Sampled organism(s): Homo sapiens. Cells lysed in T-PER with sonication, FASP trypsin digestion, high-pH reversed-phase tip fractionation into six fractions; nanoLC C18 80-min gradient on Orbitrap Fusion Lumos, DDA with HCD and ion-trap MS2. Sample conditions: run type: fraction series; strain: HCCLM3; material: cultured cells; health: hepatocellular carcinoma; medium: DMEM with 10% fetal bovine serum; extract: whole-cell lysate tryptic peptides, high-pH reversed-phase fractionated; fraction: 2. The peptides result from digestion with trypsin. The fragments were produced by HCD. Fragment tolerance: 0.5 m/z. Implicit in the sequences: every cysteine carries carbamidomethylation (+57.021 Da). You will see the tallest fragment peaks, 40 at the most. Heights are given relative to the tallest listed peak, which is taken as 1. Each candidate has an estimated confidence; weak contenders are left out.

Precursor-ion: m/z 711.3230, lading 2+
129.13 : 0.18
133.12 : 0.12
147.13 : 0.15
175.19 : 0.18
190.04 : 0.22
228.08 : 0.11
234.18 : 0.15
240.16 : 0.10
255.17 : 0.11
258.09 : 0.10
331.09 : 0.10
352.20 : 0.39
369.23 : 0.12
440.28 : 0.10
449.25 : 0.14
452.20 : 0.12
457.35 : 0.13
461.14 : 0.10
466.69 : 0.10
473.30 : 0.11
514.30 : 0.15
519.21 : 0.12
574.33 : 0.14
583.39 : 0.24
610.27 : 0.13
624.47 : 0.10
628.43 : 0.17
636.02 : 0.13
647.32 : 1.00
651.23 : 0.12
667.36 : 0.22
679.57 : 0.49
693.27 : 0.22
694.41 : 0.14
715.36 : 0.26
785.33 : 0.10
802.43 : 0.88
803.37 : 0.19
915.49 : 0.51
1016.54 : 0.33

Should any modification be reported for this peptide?
No reportable modification.

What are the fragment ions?
175.19 -> y1; 457.35 -> y4; 514.30 -> y5; 628.43 -> y6; 715.36 -> y7; 802.43 -> y8; 915.49 -> y9; 1016.54 -> y10; 440.28 -> y4-NH3; 610.27 -> y6-H2O; 228.08 -> b3-H2O; 803.37 -> y8+i

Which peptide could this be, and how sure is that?
#1 ASSCTISSNGPGQR (confident)

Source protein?
Tensin-3 (TNS3, Q68CZ2), residues 925 to 938.

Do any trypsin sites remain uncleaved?
Zero missed sites.

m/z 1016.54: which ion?
m/z 1016.54 represents y10, namely the last 10 residues (TISSNGPGQR), charge 1+.